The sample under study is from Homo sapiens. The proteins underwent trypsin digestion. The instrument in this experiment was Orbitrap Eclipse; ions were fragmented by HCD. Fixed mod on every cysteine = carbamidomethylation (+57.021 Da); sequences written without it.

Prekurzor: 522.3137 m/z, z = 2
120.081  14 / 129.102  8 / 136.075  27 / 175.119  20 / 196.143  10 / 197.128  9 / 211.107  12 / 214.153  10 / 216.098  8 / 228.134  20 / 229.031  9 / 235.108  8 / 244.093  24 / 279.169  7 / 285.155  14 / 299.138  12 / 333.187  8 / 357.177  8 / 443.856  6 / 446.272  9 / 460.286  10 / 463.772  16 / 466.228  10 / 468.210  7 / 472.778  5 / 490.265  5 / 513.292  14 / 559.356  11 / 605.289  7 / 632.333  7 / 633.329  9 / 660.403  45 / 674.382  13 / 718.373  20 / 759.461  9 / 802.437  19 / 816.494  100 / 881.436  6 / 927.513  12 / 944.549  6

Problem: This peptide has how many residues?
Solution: Residues: 10.

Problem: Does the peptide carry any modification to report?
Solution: Negative.

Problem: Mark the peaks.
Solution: 175.119 y1+, 211.107 b2-NH3+, 228.134 b2+, 285.155 b3+, 460.286 y4+, 463.772 y9-H2O++, 472.778 y9++, 660.403 y6+, 816.494 y8+, 944.549 y9+

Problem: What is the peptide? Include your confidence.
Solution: VQGVSLTALR
Conf.: 99%
Competing matches: none close
Probably mixed in: YYLDSLDR, 2+, precursor 522.75. Ions: 490.265 y4+, 605.289 y5+, 718.373 y6+, 881.436 y7+